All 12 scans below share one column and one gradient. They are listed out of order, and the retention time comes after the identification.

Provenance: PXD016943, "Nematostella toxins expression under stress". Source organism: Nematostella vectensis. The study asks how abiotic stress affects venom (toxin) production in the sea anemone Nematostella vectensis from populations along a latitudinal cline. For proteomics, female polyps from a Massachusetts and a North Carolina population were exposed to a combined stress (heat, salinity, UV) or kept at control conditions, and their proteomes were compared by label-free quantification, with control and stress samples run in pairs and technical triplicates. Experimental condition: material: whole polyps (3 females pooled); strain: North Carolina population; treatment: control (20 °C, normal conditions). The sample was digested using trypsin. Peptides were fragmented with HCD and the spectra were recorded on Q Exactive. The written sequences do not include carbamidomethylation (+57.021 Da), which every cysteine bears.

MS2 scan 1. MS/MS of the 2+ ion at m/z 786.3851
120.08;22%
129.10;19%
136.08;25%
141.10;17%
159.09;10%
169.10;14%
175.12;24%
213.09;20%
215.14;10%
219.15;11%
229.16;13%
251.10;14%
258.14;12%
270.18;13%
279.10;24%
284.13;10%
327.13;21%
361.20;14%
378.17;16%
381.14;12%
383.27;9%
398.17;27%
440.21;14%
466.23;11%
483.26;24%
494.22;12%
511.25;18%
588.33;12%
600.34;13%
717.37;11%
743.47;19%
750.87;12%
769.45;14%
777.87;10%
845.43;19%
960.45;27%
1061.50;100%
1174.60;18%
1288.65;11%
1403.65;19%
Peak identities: y1 +R at 175.12, y2 +W at 361.20, y4 +NL at 588.33, y5 +E at 717.37, y6 +Q at 845.43, y7 +D at 960.45, y8 +T at 1061.50, y9 +I at 1174.60, y11 +DN at 1403.65, y12^2 +P at 750.87, b2 +AP at 169.10, b3 +D at 284.13, b4 +N at 398.17, b5 +I at 511.25, b4-NH3 at 381.14, b5-NH3 at 494.22, a2 at 141.10, a5 at 483.26, prec-NH3^2 at 777.87, internal PD at 213.09, internal IT at 215.14, internal PDN at 327.13, internal PDNI at 440.21, immonium W at 159.09
Candidate: APDNITDQENLWR (high)
RT (min): 88.3

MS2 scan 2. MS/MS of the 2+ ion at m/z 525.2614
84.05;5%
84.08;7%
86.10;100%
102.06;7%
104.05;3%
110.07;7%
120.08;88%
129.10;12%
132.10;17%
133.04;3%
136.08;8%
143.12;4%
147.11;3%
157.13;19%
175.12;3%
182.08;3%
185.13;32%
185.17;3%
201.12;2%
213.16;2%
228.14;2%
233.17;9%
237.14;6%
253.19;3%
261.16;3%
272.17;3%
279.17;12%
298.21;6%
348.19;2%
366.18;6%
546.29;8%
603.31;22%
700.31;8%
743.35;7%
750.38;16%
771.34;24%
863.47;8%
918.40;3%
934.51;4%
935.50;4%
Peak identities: y1 +L at 132.10, y2 +F at 279.17, b2 +VH at 237.14, b3 +E at 366.18, b7 at 700.31, b8 +A at 771.34, b9 +F at 918.40, y2-H2O at 261.16, a8 at 743.35, immonium E-H2O at 84.05, immonium L/I at 86.10, immonium E at 102.06, immonium H at 110.07, immonium F at 120.08, immonium Y at 136.08
Candidate: VHEYGGGAFL (high)
RT (min): 75.4

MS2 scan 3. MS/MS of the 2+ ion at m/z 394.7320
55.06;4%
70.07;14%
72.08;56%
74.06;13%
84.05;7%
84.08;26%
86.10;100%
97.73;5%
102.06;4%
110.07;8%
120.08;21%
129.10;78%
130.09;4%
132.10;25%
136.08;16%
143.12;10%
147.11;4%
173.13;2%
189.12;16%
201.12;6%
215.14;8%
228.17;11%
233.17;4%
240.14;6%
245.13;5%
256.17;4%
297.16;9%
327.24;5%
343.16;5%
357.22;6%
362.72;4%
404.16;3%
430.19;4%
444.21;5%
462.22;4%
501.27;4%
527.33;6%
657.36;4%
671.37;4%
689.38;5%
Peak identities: y1 +L at 132.10, y2 +G at 189.12, y5 +TGD at 462.22, y7 +KV at 689.38, b2 +VK at 228.17, b3 +V at 327.24, b7 at 657.36, y4-H2O at 343.16, y5-H2O at 444.21, y7-H2O at 671.37, internal VT-CO at 173.13, internal VT at 201.12, immonium V at 72.08, immonium T at 74.06, immonium K-NH3 at 84.08, immonium L/I at 86.10
Candidate: VKVTGDGL (high)
RT (min): 42.5

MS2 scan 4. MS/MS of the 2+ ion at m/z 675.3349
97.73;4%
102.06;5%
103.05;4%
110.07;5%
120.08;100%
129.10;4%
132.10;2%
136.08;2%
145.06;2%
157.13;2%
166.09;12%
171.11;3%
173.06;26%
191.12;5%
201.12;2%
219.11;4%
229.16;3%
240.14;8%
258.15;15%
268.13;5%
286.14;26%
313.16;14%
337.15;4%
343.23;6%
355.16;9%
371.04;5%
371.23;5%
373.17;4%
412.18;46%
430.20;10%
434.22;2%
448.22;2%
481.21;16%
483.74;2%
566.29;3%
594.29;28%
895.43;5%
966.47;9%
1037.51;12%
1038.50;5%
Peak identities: y1 +F at 166.09, y2 +F at 313.16, b4 at 481.21, b5 +L at 594.29, b8 +PGF at 895.43, b8^2 at 448.22, b9 +A at 966.47, b9^2 at 483.74, b10 +A at 1037.51, internal FA-CO at 191.12, internal FA at 219.11, immonium H at 110.07, immonium F at 120.08
Candidate: DDIHLPGFAAFF (high)
RT (min): 153.2

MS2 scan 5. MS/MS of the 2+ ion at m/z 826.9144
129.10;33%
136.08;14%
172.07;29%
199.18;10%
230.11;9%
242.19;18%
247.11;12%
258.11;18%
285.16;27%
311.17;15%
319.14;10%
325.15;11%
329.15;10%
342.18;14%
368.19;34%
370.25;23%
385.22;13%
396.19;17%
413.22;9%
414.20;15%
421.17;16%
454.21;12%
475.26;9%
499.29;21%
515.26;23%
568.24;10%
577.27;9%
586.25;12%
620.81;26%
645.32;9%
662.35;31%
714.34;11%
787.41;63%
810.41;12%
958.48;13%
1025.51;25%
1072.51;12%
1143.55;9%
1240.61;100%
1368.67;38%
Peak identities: y7 at 787.41, y9 +GN at 958.48, y10 +N at 1072.51, y11 +A at 1143.55, y12 +P at 1240.61, y12^2 at 620.81, y14 +GA at 1368.67, b2 +NG at 172.07, b3 +I at 285.16, b4 +G at 342.18, b5 +A at 413.22, b4-NH3 at 325.15, b5-NH3 at 396.19, internal PANGN at 454.21, immonium Y at 136.08
Candidate: NGIGAPANGNPPRGPYT (high)
RT (min): 46.9

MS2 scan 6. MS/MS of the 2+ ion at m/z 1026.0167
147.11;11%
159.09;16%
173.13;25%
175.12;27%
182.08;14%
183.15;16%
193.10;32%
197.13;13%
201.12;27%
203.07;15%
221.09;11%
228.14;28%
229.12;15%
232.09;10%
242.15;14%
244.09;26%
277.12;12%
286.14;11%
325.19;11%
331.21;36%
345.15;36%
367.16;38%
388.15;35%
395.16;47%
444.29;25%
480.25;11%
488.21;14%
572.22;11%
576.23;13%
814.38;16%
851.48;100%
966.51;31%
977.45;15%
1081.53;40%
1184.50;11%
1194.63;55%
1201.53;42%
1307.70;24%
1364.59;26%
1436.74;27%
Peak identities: y1 +R at 175.12, y3 +GV at 331.21, y4 +I at 444.29, y7 +PFY at 851.48, y8 +D at 966.51, y9 +D at 1081.53, y10 +L at 1194.63, y11 +L at 1307.70, y12 +E at 1436.74
Candidate: VGTNNEELLDDPFYIGVR (high)
RT (min): 120.6

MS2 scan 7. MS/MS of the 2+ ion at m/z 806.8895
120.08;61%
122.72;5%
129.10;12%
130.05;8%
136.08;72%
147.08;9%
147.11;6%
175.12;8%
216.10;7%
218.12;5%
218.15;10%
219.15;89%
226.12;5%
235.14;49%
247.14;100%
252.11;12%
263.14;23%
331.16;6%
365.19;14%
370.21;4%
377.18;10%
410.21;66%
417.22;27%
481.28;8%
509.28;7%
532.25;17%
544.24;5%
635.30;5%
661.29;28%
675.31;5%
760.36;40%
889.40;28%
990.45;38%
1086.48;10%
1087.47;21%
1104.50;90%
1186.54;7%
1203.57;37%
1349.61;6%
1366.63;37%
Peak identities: y1 +R at 175.12, y3 +NQ at 417.22, y4 +D at 532.25, y5 +E at 661.29, y6 +V at 760.36, y7 +E at 889.40, y8 +T at 990.45, y9 +N at 1104.50, y10 +V at 1203.57, y11 +Y at 1366.63, b2 +FV at 247.14, b3 +Y at 410.21, b4 +V at 509.28, y9-H2O at 1086.48, y9-NH3 at 1087.47, y9-NH3^2 at 544.24, y10-NH3 at 1186.54, y11-NH3 at 1349.61, y11-NH3^2 at 675.31, a2 at 219.15, a4 at 481.28, internal NT at 216.10, internal VY-CO at 235.14, internal VY at 263.14, internal YVN at 377.18, immonium F at 120.08, immonium Y at 136.08
Candidate: FVYVNTEVEDNQR (high)
RT (min): 72.7

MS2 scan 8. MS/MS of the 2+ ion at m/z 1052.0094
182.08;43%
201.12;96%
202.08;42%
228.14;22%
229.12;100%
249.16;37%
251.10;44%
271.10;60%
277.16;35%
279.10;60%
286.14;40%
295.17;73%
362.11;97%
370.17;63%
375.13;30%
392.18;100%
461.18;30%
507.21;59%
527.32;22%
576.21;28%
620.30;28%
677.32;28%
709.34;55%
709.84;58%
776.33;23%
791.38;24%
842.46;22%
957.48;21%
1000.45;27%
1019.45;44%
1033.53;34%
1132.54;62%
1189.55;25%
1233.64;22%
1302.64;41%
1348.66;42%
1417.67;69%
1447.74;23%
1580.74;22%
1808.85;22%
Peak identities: y1 +Y at 182.08, y2 +L at 295.17, b2 +SN at 202.08, b3 +C at 362.11, b4 +V at 461.18, b5 +D at 576.21, b7 +SL at 776.33, b9 +KD at 1019.45, b10 +L at 1132.54, b11 +G at 1189.55, b12 +L at 1302.64, b13 +D at 1417.67, b13^2 at 709.34, b14 +Y at 1580.74, b16 +LD at 1808.85, y2-H2O at 277.16, y3-H2O at 392.18, internal SL at 201.12, internal DL at 229.12, internal DY-CO at 251.10, internal DY at 279.10, internal DLG at 286.14, internal CVD at 375.13, internal DYLD at 507.21, b13^2+i at 709.84
Candidate: SNCVDSLKDLGLDYLDLY (high)
RT (min): 145.1

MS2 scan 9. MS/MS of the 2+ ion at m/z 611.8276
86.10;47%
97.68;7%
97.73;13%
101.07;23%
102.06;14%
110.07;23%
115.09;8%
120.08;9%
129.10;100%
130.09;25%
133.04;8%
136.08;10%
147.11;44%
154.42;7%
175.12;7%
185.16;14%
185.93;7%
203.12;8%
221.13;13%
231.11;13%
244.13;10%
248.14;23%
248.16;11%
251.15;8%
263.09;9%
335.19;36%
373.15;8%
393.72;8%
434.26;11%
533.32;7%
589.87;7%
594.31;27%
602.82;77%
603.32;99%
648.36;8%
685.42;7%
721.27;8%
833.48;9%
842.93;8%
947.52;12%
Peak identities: y1 +K at 147.11, y2 +T at 248.16, y3 +S at 335.19, y4 +V at 434.26, y5 +V at 533.32, y6 +D at 648.36, y8 +GK at 833.48, y9 +N at 947.52, y1-H2O at 129.10, y1-NH3 at 130.09, b3-NH3 at 373.15, a1 at 101.07, a2 at 248.14, prec-H2O^2 at 602.82, prec-NH3^2 at 603.32, internal KD at 244.13, immonium F at 120.08
Candidate: QFNGKDVVSTK (high)
RT (min): 36.9

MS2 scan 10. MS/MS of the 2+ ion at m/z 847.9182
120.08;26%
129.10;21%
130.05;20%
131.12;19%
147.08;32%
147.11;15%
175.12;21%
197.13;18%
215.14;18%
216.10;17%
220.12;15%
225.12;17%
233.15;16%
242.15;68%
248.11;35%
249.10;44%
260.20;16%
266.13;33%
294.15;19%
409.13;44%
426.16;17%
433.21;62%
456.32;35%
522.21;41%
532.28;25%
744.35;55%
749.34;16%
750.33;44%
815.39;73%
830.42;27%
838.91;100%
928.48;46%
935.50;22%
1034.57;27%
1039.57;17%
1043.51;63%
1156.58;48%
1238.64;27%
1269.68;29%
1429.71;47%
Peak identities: y1 +R at 175.12, y4 +EVE at 532.28, y6 +PD at 744.35, y7 +A at 815.39, y8 +I at 928.48, y9 +D at 1043.51, y10 +L at 1156.58, y11 +L at 1269.68, y12 +C at 1429.71, b2 +QH at 266.13, b3 +C at 426.16, b2-H2O at 248.11, b2-NH3 at 249.10, b3-NH3 at 409.13, b4-NH3 at 522.21, b6-H2O at 749.34, b6-NH3 at 750.33, prec-H2O^2 at 838.91
Candidate: QHCLLDIAPDEVER (high)
RT (min): 84.0

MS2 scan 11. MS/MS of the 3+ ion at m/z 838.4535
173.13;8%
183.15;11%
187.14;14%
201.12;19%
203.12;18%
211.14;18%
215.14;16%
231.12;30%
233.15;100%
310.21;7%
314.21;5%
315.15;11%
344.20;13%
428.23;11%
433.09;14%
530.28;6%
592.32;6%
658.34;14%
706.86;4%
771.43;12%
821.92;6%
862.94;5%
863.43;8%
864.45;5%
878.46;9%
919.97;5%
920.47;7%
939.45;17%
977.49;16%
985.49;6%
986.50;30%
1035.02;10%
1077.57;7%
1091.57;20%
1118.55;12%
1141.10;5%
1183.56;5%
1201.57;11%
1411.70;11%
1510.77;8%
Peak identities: y2 +TL at 233.15, b2 +VM at 231.12, b3 +I at 344.20, b4 +W at 530.28, b5 +Q at 658.34, b6 +I at 771.43, b14^2 at 821.92, b15^2 +I at 878.46, b17^2 +SE at 986.50, b18^2 +P at 1035.02, b19^2 +L at 1091.57, b20^2 +V at 1141.10, y2-H2O at 215.14, y3-H2O at 314.21, b13-H2O at 1510.77, b17-H2O^2 at 977.49, a2 at 203.12, internal IS-CO at 173.13, internal IP-CO at 183.15, internal IS at 201.12, internal IP at 211.14, internal PLV at 310.21, internal WQ at 315.15, internal IWQ at 428.23
Candidate: VMIWQIPEHGLHSNISEPLVTL (high)
RT (min): 123.8

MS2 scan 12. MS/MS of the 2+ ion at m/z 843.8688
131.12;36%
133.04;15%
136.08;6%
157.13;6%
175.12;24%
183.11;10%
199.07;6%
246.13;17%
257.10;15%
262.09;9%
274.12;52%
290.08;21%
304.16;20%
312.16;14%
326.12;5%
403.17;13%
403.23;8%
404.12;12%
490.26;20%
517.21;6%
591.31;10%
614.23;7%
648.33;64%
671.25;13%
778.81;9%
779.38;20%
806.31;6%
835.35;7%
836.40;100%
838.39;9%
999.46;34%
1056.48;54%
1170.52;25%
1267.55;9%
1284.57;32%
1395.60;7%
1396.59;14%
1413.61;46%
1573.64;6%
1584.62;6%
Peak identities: y1 +R at 175.12, y2 +E at 304.16, y3 +V at 403.23, y4 +S at 490.26, y5 +T at 591.31, y6 +G at 648.33, y7 +M at 779.38, y8 +G at 836.40, y9 +Y at 999.46, y10 +G at 1056.48, y11 +N at 1170.52, y12 +N at 1284.57, y13 +E at 1413.61, y14 +C at 1573.64, b2 +IC at 274.12, b3 +E at 403.17, b4 +N at 517.21, y12-NH3 at 1267.55, y13-H2O at 1395.60, y13-NH3 at 1396.59, y14-NH3^2 at 778.81, b5-NH3 at 614.23, b6-NH3 at 671.25, a2 at 246.13, internal CE-CO at 262.09, internal CE at 290.08, internal CEN at 404.12, immonium C(cam) at 133.04, immonium Y at 136.08
Candidate: ICENNGYGMGTSVER (high)
RT (min): 46.7